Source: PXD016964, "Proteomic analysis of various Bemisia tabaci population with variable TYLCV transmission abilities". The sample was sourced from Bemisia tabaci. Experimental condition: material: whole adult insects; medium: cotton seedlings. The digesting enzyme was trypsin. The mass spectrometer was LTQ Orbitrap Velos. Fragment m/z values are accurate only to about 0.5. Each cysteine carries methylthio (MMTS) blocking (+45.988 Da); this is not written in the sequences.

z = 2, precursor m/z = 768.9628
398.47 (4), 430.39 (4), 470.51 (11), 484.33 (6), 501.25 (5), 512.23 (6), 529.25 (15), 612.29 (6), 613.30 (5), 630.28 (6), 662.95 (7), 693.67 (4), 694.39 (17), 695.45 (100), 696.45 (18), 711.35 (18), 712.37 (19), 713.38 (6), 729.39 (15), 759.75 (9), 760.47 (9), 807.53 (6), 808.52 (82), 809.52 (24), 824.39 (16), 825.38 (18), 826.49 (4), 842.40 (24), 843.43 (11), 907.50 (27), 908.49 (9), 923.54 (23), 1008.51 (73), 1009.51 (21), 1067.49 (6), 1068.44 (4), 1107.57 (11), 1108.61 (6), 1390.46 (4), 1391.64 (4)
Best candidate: LMNAVTVIPQPLLK
ID confidence: 99%
PTMs: none; Chemical formula: C71H125N17O18S; Theoretical neutral mass: 1535.9109 Da; Precursor error: +0.1 ppm; Share of listed intensity explained: 84%; Cleavages seen: 6 of 13; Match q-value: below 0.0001; Residues the ladder does not order: L1-A4, P9-Q10, P11-K14
Fragment matches:
m/z 501.25: a5
m/z 512.23: b5-NH3
m/z 529.25: b5
m/z 612.29: b6-H2O
m/z 630.28: b6
m/z 695.45: y6
m/z 696.45: y6 isotope
m/z 711.35: b7-H2O
m/z 712.37: y13^2 or b7-NH3
m/z 729.39: b7
m/z 759.75: precursor-H2O^2
m/z 808.52: y7
m/z 809.52: y7 isotope
m/z 824.39: b8-H2O
m/z 825.38: b8-NH3
m/z 826.49: b8-NH3 isotope
m/z 842.40: b8
m/z 843.43: b8 isotope
m/z 907.50: y8
m/z 908.49: y8 isotope
m/z 1008.51: y9
m/z 1009.51: y9 isotope
m/z 1067.49: b10
m/z 1068.44: b10 isotope
m/z 1107.57: y10
m/z 1108.61: y10 isotope